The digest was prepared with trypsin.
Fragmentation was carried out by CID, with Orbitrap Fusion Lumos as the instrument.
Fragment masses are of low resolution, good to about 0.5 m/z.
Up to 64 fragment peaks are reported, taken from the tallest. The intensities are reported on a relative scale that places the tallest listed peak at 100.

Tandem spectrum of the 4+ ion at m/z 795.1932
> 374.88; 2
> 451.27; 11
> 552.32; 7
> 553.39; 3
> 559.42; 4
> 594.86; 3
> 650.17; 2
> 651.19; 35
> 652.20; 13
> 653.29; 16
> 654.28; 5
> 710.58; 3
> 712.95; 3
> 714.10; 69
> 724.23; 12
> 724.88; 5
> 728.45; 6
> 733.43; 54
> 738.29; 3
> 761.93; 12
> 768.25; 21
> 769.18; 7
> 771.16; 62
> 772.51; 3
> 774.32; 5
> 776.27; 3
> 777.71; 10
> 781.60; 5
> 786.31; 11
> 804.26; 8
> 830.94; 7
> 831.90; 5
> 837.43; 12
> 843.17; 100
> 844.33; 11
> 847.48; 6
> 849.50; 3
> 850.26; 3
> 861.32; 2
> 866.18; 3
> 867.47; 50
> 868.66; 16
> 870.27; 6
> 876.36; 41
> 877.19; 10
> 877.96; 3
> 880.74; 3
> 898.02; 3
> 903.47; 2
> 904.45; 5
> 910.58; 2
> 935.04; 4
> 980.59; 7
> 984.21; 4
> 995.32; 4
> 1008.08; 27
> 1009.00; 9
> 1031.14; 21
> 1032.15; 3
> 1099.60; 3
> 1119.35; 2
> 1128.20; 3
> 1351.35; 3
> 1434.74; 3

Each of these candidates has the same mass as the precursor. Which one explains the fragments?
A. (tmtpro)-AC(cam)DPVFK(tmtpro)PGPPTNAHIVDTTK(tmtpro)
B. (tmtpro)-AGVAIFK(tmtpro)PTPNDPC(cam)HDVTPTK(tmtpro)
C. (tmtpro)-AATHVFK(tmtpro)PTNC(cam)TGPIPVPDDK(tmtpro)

(tmtpro)-AC(cam)DPVFK(tmtpro)PGPPTNAHIVDTTK(tmtpro) (A). A count of matched b and y ions gives 23 for A, 9 for B and 7 for C.

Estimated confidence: 0.99
Assigned peaks: 451.27 [y1]; 552.32 [y2]; 553.39 [y2 M+1]; 559.42 [y7++]; 594.86 [y8++]; 651.19 [b3]; 652.20 [b3 M+1]; 653.29 [y3]; 654.28 [y3 M+1]; 714.10 [b7++]; 733.43 [b15+++]; 768.25 [y4]; 769.18 [y4 M+1]; 771.16 [b16+++]; 777.71 [y16+++]; 837.43 [y18-H2O+++ or y18-NH3+++]; 843.17 [y18+++]; 847.48 [b5]; 849.50 [y5-H2O]; 867.47 [y5]; 868.66 [y5 M+1]; 876.36 [y14++ or b19+++]; 980.59 [y6]; 1031.14 [b14++]